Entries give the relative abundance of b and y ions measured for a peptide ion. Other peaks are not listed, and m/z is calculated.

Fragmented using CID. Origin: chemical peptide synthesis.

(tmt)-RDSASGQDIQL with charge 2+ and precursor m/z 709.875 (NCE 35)
386.271 1 [b1]
466.243 3 [b7^2]
488.271 3 [y4]
501.298 7 [b2]
523.757 100 [b8^2]
580.299 13 [b9^2]
588.330 3 [b3]
644.328 32 [b10^2]
659.367 2 [b4]
746.399 1 [b5]
918.453 2 [y9]
931.479 2 [b7]
1046.506 8 [b8]
1159.590 7 [b9]

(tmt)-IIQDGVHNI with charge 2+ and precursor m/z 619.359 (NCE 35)
246.145 4 [y2]
270.150 2 [y5^2]
343.254 4 [b1]
383.204 24 [y3]
456.338 4 [b2]
482.272 1 [y4]
496.790 100 [b7^2]
539.294 35 [y5]
553.811 73 [b8^2]
584.397 5 [b3]
654.321 2 [y6]
699.424 60 [b4]
756.445 13 [b5]
782.379 1 [y7]
855.514 95 [b6]
895.463 3 [y8]
992.573 9 [b7]

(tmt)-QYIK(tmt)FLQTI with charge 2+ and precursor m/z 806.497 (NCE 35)
358.229 8 [b1]
489.813 4 [y6^2]
496.321 11 [b4^2]
521.292 8 [b2]
569.855 19 [b5^2]
626.397 50 [b6^2]
634.376 13 [b3]
690.426 100 [b7^2]
740.950 48 [b8^2]
978.619 11 [y6]
991.634 4 [b4]
1091.703 6 [y7]
1138.703 4 [b5]
1251.786 7 [b6]
1254.766 10 [y8]
1379.845 1 [b7]

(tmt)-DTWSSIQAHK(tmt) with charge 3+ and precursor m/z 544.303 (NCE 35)
188.642 2 [y1^2]
257.171 29 [y2^2]
292.690 18 [y3^2]
345.197 6 [b1]
356.719 6 [y4^2]
376.276 100 [y1]
413.261 10 [y5^2]
446.245 12 [b2]
456.777 7 [y6^2]
500.293 19 [y7^2]
513.335 97 [y2]
584.372 55 [y3]
593.333 4 [y8^2]
628.317 31 [b9^2]
632.324 10 [b3]
643.856 11 [y9^2]
712.430 21 [y4]
719.356 15 [b4]
806.388 37 [b5]
825.514 1 [y5]
912.546 3 [y6]
919.472 20 [b6]
1047.531 11 [b7]
1118.568 16 [b8]

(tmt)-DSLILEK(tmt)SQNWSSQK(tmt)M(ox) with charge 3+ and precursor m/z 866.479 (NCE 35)
345.197 33 [b1]
545.313 33 [b3]
629.395 67 [b7^2]
658.397 67 [b4]
736.940 67 [b9^2]
793.961 100 [b10^2]
825.434 67 [y5]
849.456 33 [y10^2]
887.001 67 [b11^2]
900.524 67 [b6]
930.517 67 [b12^2]
1127.119 33 [y15^2]

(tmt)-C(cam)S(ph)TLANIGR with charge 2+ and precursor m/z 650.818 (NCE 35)
230.137 22 [y4^2]
232.140 11 [y2]
345.224 14 [y3]
390.201 17 [b1]
459.267 99 [y4]
530.305 41 [y5]
557.199 37 [b2]
643.389 15 [y6]
744.436 100 [y7]
771.331 19 [b4]
842.368 20 [b5]
911.435 4 [y8]
956.411 17 [b6]
1069.495 10 [b7]
1126.516 7 [b8]

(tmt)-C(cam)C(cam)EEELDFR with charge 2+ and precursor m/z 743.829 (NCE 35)
322.187 66 [y2]
390.201 2 [b1]
550.298 6 [y4]
679.341 10 [y5]
808.384 10 [y6]
937.426 12 [y7]
1050.443 5 [b6]
1097.457 2 [y8]
1165.470 100 [b7]
1312.539 3 [b8]

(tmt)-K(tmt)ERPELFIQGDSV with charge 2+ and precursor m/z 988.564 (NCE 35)
587.428 3 [b1]
606.379 2 [b6^2]
679.913 6 [b7^2]
716.471 4 [b2]
736.456 4 [b8^2]
800.485 16 [b9^2]
828.995 5 [b10^2]
872.572 4 [b3]
878.462 3 [y8]
886.509 100 [b11^2]
930.025 10 [b12^2]
1098.667 4 [b5]
1211.751 1 [b6]
1260.658 3 [y11]
1358.820 2 [b7]
1389.701 1 [y12]
1471.904 2 [b8]

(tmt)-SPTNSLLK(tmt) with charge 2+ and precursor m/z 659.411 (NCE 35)
317.202 48 [b1]
376.276 47 [y1]
402.263 1 [y5^2]
489.360 29 [y2]
501.313 6 [y7^2]
515.303 4 [b3]
602.444 18 [y3]
629.346 15 [b4]
689.476 13 [y4]
716.378 10 [b5]
803.519 10 [y5]
829.462 20 [b6]
904.567 4 [y6]
942.546 33 [b7]
1001.619 100 [y7]

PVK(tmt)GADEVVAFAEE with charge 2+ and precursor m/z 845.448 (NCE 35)
348.140 2 [y3]
463.761 1 [b7^2]
495.209 4 [y4]
513.295 6 [b8^2]
554.386 9 [b3]
562.829 7 [b9^2]
566.246 5 [y5]
598.348 22 [b10^2]
611.408 2 [b4]
665.314 8 [y6]
671.882 25 [b11^2]
682.445 6 [b5]
707.401 22 [b12^2]
747.388 4 [y12^2]
764.383 4 [y7]
771.922 100 [b13^2]
796.922 14 [y13^2]
797.472 7 [b6]
926.514 6 [b7]
1025.583 9 [b8]
1124.651 19 [b9]
1136.511 1 [y11]
1195.688 14 [b10]
1342.757 4 [b11]
1413.794 2 [b12]

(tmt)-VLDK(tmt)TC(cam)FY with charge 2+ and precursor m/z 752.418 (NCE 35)
329.239 26 [b1]
442.323 14 [b2]
457.807 11 [b4^2]
474.247 5 [y5^2]
489.180 1 [y3]
508.331 14 [b5^2]
557.350 100 [b3]
588.302 56 [y7^2]
590.228 1 [y4]
661.881 67 [b7^2]
914.608 5 [b4]
947.486 100 [y5]
1015.655 3 [b5]
1062.513 23 [y6]
1175.686 39 [b6]

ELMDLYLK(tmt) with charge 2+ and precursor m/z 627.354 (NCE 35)
243.134 11 [b2]
374.174 2 [b3]
376.276 82 [y1]
440.771 2 [y5^2]
489.201 100 [b4]
506.291 12 [y6^2]
562.833 4 [y7^2]
602.285 28 [b5]
652.423 73 [y3]
765.349 46 [b6]
878.433 26 [b7]
880.534 19 [y5]
1011.575 15 [y6]

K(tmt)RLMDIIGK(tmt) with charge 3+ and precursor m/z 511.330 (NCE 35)
188.642 3 [y1^2]
273.694 14 [y3^2]
314.229 2 [b3^2]
330.236 14 [y4^2]
376.276 90 [y1]
379.749 1 [b4^2]
387.750 16 [y5^2]
437.263 44 [b5^2]
493.805 22 [b6^2]
546.381 100 [y3]
578.857 49 [b8^2]
587.863 47 [y8^2]
659.465 44 [y4]
774.492 2 [y5]
873.518 15 [b5]
986.602 18 [b6]
1156.707 6 [b8]
1174.718 1 [y8]

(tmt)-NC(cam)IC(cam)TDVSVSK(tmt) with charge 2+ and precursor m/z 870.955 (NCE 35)
344.213 11 [b1]
376.276 19 [y1]
463.308 35 [y2]
504.244 29 [b2]
562.376 12 [y3]
562.795 2 [y8^2]
617.328 23 [b3]
619.337 3 [y9^2]
649.408 36 [y4]
699.352 4 [y10^2]
748.477 82 [y5]
777.359 16 [b4]
863.504 9 [y6]
878.406 3 [b5]
964.551 17 [y7]
993.433 100 [b6]
1092.502 24 [b7]
1124.582 40 [y8]
1179.534 18 [b8]
1237.666 19 [y9]
1278.602 11 [b9]
1365.634 11 [b10]
1397.697 10 [y10]